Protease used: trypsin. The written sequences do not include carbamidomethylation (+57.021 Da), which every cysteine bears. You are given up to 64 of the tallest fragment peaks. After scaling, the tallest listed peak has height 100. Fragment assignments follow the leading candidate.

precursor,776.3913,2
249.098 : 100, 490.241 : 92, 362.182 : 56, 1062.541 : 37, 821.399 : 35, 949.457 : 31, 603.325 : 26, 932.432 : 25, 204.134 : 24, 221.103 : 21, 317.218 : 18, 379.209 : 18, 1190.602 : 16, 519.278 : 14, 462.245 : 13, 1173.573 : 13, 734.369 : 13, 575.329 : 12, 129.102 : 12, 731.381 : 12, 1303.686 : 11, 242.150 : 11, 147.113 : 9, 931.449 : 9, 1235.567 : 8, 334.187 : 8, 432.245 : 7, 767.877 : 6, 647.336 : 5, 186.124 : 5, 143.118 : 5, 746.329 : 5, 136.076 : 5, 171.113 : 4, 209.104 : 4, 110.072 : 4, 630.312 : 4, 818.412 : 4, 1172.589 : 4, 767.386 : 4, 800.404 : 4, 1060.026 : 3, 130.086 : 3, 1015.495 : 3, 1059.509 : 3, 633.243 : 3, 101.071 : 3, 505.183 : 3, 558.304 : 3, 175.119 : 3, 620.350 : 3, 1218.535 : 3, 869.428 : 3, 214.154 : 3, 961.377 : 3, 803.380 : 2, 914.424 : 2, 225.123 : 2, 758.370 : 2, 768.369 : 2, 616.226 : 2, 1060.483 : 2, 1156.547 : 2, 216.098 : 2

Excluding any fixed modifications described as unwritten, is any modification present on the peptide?
Yes, it has cyclisation to pyroglutamate on the N-terminus.

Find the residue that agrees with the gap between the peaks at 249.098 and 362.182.
The two peaks differ by 113.084; this matches leucine or isoleucine (L/I), residue mass 113.084.

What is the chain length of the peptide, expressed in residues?
14 residues long.

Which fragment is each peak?
m/z 101.071: imm. Q
m/z 110.072: imm. H
m/z 129.102: y1-H2O
m/z 130.086: y1-NH3
m/z 143.118: internal LG-CO
m/z 147.113: y1
m/z 171.113: internal LG
m/z 186.124: y2-H2O
m/z 204.134: y2
m/z 214.154: internal LQ-CO
m/z 216.098: internal QS
m/z 221.103: a2
m/z 242.150: internal LQ
m/z 249.098: b2
m/z 317.218: y3
m/z 334.187: a3
m/z 362.182: b3
m/z 379.209: internal HLQ
m/z 432.245: y4
m/z 462.245: a4
m/z 490.241: b4
m/z 519.278: y5
m/z 575.329: a5
m/z 603.325: b5
m/z 630.312: y6-NH3
m/z 647.336: y6
m/z 731.381: b6
m/z 734.369: y7
m/z 767.386: p-H2O^2
m/z 767.877: p-NH3^2
m/z 800.404: b7-H2O
m/z 818.412: b7
m/z 821.399: y8
m/z 931.449: y9-H2O
m/z 932.432: y9-NH3
m/z 949.457: y9
m/z 1015.495: b9-H2O
m/z 1062.541: y10
m/z 1172.589: y11-H2O
m/z 1173.573: y11-NH3
m/z 1190.602: y11
m/z 1218.535: b11-NH3
m/z 1235.567: b11
m/z 1303.686: y12

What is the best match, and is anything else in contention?
- (pyro)-QHLQIQSSQSDLGK (99%)

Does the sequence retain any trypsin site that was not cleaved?
No, none.

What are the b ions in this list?
b2, b3, b4, b5, b6, b7 and b11.

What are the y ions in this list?
y1, y2, y3, y4, y5, y6, y7, y8, y9, y10, y11 and y12.